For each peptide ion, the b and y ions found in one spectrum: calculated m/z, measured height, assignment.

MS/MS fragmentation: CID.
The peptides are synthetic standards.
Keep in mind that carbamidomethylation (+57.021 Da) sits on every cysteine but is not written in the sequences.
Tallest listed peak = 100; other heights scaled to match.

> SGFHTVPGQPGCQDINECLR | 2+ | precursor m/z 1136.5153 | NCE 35
429.188 2 b4
448.234 1 y3
530.236 7 b5
629.304 19 b6
691.319 3 y5
804.403 9 y6
822.367 3 y14^2+
911.437 14 b9
912.902 4 b17^2+
919.430 2 y7
990.954 5 y17^2+
1047.489 1 y8
1065.511 2 b11
1264.541 1 y10
1353.600 1 b13
1361.594 37 y11
1468.627 5 b14
1546.674 3 y13
1581.711 2 b15
1643.726 100 y14
1742.795 6 y15
1843.843 3 y16

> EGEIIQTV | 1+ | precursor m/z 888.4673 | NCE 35
316.114 6 b3
347.193 21 y3
429.198 21 b4
460.277 15 y4
542.282 55 b5
573.361 6 y5
670.341 81 b6
771.388 100 b7

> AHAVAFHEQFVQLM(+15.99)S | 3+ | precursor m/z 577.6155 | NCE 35
209.103 2 b2
253.085 6 y2
366.169 6 y3
494.228 36 y4
496.241 8 b9^2+
569.775 4 b10^2+
619.309 11 b11^2+
641.300 4 y10^2+
683.339 75 b12^2+
726.353 4 y12^2+
740.365 100 y6
813.398 8 b14^2+

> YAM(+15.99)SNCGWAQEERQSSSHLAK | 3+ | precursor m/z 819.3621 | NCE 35
234.650 1 y4^2+
235.108 2 b2
331.234 3 y3
365.198 1 y7^2+
382.143 7 b3
429.227 1 y8^2+
468.293 3 y4
469.175 4 b4
507.278 7 y9^2+
555.325 4 y5
571.799 9 y10^2+
583.218 6 b5
636.321 10 y11^2+
642.357 6 y6
700.350 18 y12^2+
729.389 4 y7
735.868 45 y13^2+
743.249 7 b6
800.270 9 b7
828.908 11 y14^2+
857.448 41 y8
864.349 2 b14^2+
907.865 3 b15^2+
937.434 48 y16^2+
951.381 2 b16^2+
986.349 10 b8
994.897 25 b17^2+
1013.549 2 y9
1037.972 100 y18^2+
1057.387 2 b9
1063.426 5 b18^2+
1111.489 33 y19^2+
1119.968 3 b19^2+
1142.591 2 y10
1147.008 8 y20^2+
1155.487 6 b20^2+
1185.445 2 b10
1314.488 2 b11

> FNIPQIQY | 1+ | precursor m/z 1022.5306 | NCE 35
310.140 2 y2
423.224 3 y3
472.255 1 b4
600.314 10 b5
648.335 100 y5
713.398 40 b6
761.419 13 y6
841.457 47 b7

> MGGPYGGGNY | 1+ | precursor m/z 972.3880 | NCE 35
467.188 8 y5
506.207 27 b5
563.228 23 b6
620.250 14 b7
630.252 4 y6
677.271 17 b8
727.305 66 y7
784.326 100 y8
791.314 53 b9
841.348 13 y9

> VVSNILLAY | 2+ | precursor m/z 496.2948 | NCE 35
182.081 47 y1
199.144 5 b2
253.118 34 y2
366.202 39 y3
400.219 3 b4
479.286 100 y4
513.303 56 b5
592.370 2 y5
626.387 52 b6
739.471 37 b7
793.445 12 y7
810.508 81 b8

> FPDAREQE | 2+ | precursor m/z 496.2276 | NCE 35
245.128 6 b2
276.119 1 y2
360.155 3 b3
405.162 2 y3
422.693 100 y7^2+
431.193 1 b4
561.263 3 y4
587.294 1 b5
632.300 7 y5
716.336 3 b6
747.327 28 y6
844.380 13 y7

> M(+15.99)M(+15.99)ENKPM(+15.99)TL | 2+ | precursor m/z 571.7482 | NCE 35
233.150 30 y2
295.078 52 b2
360.191 20 y6^2+
380.185 4 y3
424.121 76 b3
424.713 2 y7^2+
455.677 24 b7^2+
477.238 94 y4
498.230 22 y8^2+
506.201 100 b8^2+
538.164 32 b4
605.333 26 y5
666.259 42 b5
719.376 66 y6
763.311 4 b6
848.418 76 y7
910.347 36 b7
995.454 8 y8

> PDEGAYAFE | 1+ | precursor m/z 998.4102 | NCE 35
295.129 3 y2
342.130 18 b3
366.166 1 y3
399.151 7 b4
470.188 19 b5
529.229 11 y4
600.266 3 y5
633.251 54 b6
657.288 3 y6
704.289 85 b7
786.330 21 y7
851.357 100 b8
901.357 6 y8

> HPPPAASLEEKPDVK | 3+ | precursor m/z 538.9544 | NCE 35
229.634 2 y4^2+
235.119 10 b2
246.181 52 y2
293.682 2 y5^2+
358.203 2 y6^2+
429.224 2 b4
458.261 4 y4
479.266 1 y8^2+
500.262 2 b5
522.782 2 y9^2+
571.299 2 b6
586.356 2 y5
642.346 7 y12^2+
658.331 3 b7
685.341 100 b13^2+
690.872 38 y13^2+
715.398 4 y6
734.875 6 b14^2+
739.398 81 y14^2+
771.415 2 b8
844.441 4 y7
900.457 3 b9
1029.500 4 b10

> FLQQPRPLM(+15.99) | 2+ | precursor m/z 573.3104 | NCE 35
166.053 1 y1
261.160 9 b2
315.176 5 y5^2+
376.190 11 y3
389.218 17 b3
434.245 24 b7^2+
443.234 23 y7^2+
490.787 1 b8^2+
499.776 5 y8^2+
517.277 29 b4
532.291 6 y4
614.330 2 b5
629.344 100 y5
757.403 30 y6
770.431 11 b6
885.461 15 y7
980.568 5 b8

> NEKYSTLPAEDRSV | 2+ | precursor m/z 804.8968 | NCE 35
244.093 4 b2
361.219 11 y3
372.188 5 b3
467.237 2 b8^2+
476.246 8 y4
502.756 3 b9^2+
535.251 14 b4
605.289 7 y5
619.307 2 y11^2+
622.283 3 b5
624.791 1 b11^2+
676.326 7 y6
683.354 25 y12^2+
702.841 5 b12^2+
723.331 7 b6
746.357 5 b13^2+
747.875 6 y13^2+
773.379 100 y7
836.415 22 b7
886.463 14 y8
933.468 1 b8
987.511 19 y9
1004.505 2 b9
1074.543 49 y10
1133.547 2 b10
1237.606 40 y11
1248.574 6 b11